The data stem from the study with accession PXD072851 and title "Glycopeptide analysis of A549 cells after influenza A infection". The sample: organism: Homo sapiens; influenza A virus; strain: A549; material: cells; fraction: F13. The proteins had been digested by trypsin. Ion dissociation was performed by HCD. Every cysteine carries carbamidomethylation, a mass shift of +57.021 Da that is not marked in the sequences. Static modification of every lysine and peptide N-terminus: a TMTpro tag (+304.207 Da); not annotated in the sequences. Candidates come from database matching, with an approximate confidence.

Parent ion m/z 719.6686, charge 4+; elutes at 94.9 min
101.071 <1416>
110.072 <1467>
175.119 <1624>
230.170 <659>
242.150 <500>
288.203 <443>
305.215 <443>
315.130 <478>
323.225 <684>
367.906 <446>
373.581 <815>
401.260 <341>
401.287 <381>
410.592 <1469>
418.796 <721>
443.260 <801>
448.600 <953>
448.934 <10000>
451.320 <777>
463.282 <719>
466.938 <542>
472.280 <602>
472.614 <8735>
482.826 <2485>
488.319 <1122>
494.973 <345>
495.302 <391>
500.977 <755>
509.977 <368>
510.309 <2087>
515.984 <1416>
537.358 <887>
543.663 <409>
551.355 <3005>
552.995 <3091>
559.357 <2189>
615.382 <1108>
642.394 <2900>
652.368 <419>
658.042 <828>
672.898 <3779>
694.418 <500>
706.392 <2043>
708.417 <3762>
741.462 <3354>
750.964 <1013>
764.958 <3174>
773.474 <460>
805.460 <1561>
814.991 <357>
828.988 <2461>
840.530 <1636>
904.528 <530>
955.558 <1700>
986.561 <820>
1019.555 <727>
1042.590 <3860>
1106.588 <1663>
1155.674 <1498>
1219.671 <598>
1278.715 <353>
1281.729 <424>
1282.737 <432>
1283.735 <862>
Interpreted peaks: y1 +R at 175.119 | y2 +L at 288.203 | y3 +L at 401.287 | y4 +S at 488.319 | y5 +A at 559.357 | y6 +M[+15.9949] at 706.392 | y7 +V at 805.460 | y8 +V at 904.528 | y9 +D at 1019.555 | y10 +S at 1106.588 | y11 +I at 1219.671 | b2++ +KV at 418.796 | b3++ +Q at 482.826 | b4++ +H at 551.355 | b4+++ at 367.906 | b5++ +Q at 615.382 | b5+++ at 410.592 | b6++ +D at 672.898 | b6+++ at 448.934 | b7++ +A at 708.417 | b7+++ at 472.614 | b8++ +L at 764.958 | b8+++ at 510.309 | b9++ +Q at 828.988 | b9+++ at 552.995 | b12++ +ISD at 986.561 | b12+++ at 658.042 | y6-CH4SO at 642.394 | y7-CH4SO at 741.462 | y8-CH4SO at 840.530 | y9-CH4SO at 955.558 | y10-CH4SO at 1042.590 | y11-CH4SO at 1155.674 | y12-CH4SO at 1283.735 | internal LQ at 242.150 | internal QDA at 315.130 | imm Q at 101.071 | imm H at 110.072 | cleaved tag at 305.215
Ranking:
* KVQHQDALQISDVVM[+15.9949]ASLLR 0.90
Modified residues: oxidation on M15; Formula: C113[13C]14H217N31[15N]4O37S; Calculated monoisotopic mass: 2874.6246 Da; Explained intensity: 84%; Bond coverage: 18 of 19; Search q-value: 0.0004; Protein: Importin subunit beta-1 (KPNB1, Q14974); Observed mass: 2874.645 Da; Order not fixed by the main ion series: K1-V2